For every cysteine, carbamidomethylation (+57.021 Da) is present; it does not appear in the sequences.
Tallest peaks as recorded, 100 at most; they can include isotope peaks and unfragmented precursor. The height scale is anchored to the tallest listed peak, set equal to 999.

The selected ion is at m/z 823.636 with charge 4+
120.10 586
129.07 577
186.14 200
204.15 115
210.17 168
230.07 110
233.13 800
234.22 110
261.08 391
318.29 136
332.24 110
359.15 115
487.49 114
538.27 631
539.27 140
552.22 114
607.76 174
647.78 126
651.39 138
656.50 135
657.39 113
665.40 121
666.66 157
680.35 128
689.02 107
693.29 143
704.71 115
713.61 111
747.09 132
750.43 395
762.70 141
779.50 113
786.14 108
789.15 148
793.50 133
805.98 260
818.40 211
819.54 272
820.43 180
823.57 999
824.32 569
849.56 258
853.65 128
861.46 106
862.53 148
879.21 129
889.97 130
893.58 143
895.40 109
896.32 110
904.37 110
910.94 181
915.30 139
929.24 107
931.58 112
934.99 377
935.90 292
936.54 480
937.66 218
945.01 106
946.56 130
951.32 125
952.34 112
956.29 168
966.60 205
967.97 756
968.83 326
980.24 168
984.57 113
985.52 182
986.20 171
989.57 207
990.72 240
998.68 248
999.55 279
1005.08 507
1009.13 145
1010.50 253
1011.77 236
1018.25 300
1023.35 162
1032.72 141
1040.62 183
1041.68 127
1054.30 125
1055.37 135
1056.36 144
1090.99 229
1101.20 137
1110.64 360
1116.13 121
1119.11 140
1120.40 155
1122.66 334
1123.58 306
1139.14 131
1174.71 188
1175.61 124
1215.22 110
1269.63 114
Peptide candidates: {"FLEPFDIDDHQQVHCPYDQLQIYANGK with an M+1 precursor": "moderate"}
Fragment matches: 120.10 imm F, 129.07 y1-H2O, 204.15 y2, 233.13 a2, 261.08 b2, 318.29 y3, 552.22 y5, 665.40 y6, 793.50 y7, 861.46 b14++, 862.53 b7, 1215.22 y20++

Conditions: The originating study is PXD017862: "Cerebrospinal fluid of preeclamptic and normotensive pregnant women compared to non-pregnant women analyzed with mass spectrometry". Sampled organism(s): Homo sapiens. Recorded for this sample: material: cerebrospinal fluid. The proteins were cleaved with trypsin. Instrument: Orbitrap Fusion Lumos, HCD. Fragment tolerance: 0.5 m/z.